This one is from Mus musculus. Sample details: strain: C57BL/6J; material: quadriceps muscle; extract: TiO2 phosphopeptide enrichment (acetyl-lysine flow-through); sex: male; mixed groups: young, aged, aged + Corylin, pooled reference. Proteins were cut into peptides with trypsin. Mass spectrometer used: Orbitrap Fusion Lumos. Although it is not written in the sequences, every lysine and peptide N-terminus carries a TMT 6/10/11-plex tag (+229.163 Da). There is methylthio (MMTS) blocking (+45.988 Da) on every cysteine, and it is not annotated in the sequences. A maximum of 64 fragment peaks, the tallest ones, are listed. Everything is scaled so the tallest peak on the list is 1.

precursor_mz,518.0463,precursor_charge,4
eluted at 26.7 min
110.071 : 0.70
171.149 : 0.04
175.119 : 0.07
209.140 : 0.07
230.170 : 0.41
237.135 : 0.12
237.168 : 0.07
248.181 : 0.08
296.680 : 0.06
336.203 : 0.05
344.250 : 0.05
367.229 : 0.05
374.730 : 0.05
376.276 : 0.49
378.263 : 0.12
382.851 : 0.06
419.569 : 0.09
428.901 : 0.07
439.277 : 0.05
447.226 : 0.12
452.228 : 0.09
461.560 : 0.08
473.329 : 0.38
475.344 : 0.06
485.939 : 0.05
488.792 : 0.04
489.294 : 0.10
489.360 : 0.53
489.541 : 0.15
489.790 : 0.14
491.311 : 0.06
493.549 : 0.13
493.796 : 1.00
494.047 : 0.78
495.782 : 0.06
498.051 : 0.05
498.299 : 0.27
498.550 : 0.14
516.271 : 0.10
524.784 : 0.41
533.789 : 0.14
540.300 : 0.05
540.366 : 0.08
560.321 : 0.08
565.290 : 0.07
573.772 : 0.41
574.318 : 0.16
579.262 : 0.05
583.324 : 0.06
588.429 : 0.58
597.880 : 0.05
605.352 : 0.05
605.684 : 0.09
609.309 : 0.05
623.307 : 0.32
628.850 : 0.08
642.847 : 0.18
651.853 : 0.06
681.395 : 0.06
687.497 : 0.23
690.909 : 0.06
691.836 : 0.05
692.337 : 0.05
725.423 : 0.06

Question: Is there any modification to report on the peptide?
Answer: Modified: yes (phosphorylation on S4).

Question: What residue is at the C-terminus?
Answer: K (lysine).

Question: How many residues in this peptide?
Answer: It has 13 residues.

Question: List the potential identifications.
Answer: RRHS[Phospho]GQDVHVVLK
Posterior probability: 99%

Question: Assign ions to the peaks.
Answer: imm(H) at 110.071, VH-CO internal at 209.140, tag ion at 230.170, VH internal at 237.135, VHV internal at 336.203, y4++ at 344.250, b4-H3PO4++ at 374.730, y1 at 376.276, b7+++ at 382.851, b5++ at 452.228, b9+++ at 461.560, y2 at 489.360, prec-H3PO4++++ at 493.549, b7-H3PO4++ at 524.784, b7++ at 573.772, b8-H3PO4++ at 574.318, y3 at 588.429, b8++ at 623.307, b9-H3PO4++ at 642.847, y4 at 687.497, b9++ at 691.836, b9++ iso1 at 692.337

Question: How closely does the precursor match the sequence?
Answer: Referenced to the computed m/z of 518.0438, the error is +4.8 ppm.

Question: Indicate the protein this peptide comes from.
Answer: NSFL1 cofactor p47 (Nsfl1c, Q9CZ44), residues 173 to 185.